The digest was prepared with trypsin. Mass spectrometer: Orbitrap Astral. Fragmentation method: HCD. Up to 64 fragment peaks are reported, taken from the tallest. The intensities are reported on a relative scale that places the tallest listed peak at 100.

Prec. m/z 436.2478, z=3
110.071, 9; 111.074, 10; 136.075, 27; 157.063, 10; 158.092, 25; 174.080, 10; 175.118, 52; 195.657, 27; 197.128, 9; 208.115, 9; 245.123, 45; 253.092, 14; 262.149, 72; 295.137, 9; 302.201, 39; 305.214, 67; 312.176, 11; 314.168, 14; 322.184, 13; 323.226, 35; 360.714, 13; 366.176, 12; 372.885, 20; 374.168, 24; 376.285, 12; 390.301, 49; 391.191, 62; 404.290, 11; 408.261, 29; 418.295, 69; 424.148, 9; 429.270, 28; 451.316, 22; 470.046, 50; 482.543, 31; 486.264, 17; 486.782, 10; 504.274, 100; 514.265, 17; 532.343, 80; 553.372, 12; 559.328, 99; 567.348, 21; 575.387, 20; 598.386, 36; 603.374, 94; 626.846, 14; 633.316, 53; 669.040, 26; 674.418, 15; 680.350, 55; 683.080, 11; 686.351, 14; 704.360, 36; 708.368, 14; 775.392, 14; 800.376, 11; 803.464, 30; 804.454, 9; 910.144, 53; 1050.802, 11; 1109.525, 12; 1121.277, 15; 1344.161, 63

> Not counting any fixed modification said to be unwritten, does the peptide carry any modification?
Yes, this peptide carries a TMTpro tag on the N-terminus.

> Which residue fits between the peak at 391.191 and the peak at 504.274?
gap=113.083; residue=leucine or isoleucine (L/I); residue mass=113.084

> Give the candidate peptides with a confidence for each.
[+304.2071]-INAAEIESR
Match probability: 0.99
Alternatives: n/a

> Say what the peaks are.
ion	m/z
y1	175.118
y2	262.149
y3	391.191
y4	504.274
y5	633.316
y6	704.360
y7	775.392
b1	418.295
b2	532.343
b3	603.374
b4	674.418
y1-17	158.092
y2-17	245.123
y3-17	374.168
y4-18	486.264
y6-18	686.351
a1	390.301
a3	575.387
internal-AEI	314.168
whole tag	305.214

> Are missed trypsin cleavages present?
There are none.

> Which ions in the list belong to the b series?
b1, b2, b3 and b4.